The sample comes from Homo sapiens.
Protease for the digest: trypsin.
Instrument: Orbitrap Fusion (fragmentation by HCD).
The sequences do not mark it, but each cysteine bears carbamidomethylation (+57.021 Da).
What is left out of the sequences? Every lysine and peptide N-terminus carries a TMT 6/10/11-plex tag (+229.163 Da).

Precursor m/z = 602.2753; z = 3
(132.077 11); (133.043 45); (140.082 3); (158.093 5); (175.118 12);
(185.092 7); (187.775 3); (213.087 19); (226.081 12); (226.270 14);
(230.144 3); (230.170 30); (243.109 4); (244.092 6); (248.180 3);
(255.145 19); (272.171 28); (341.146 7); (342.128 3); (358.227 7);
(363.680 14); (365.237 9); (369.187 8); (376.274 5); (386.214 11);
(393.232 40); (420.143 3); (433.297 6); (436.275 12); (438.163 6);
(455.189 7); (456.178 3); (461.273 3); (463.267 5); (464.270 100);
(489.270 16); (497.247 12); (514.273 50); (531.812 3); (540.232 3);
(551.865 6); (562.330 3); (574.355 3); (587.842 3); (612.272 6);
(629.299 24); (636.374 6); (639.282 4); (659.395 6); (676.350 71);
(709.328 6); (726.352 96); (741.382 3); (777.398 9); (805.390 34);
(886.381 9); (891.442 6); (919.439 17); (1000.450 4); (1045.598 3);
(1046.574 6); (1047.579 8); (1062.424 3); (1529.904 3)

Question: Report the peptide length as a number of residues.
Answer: Peptide length = 13 residues.

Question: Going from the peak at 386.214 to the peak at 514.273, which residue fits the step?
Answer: That is a gap of 128.059, so it matches glutamine (Q) (residue mass 128.059).

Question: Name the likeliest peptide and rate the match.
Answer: YAPDENCPDQNPR
Certainty: 0.99

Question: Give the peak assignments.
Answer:
175.118,y1 +R
272.171,y2 +P
386.214,y3 +N
514.273,y4 +Q
629.299,y5 +D
726.352,y6 +P
363.680,y6++
886.381,y7 +C
393.232,b1 +Y
464.270,b2 +A
676.350,b4 +PD
805.390,b5 +E
919.439,b6 +N
158.093,y1-NH3
255.145,y2-NH3
369.187,y3-NH3
497.247,y4-NH3
612.272,y5-NH3
709.328,y6-NH3
365.237,a1
436.275,a2
777.398,a5
891.442,a6
185.092,internal-PD-CO
213.087,internal-PD
226.081,internal-EN-H2O
243.109,internal-QN
244.092,internal-EN
341.146,internal-PDQ
342.128,internal-PDE
455.189,internal-PDQN
133.043,imm C(cam)
230.170,tag ion

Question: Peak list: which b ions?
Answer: b1, b2, b4, b5 and b6.

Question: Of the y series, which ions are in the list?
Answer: y1, y2, y3, y4, y5, y6 and y7.

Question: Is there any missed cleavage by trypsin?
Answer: No site was missed.

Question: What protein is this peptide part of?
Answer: Cell surface hyaluronidase CEMIP2 (CEMIP2, Q9UHN6), residues 107 to 119.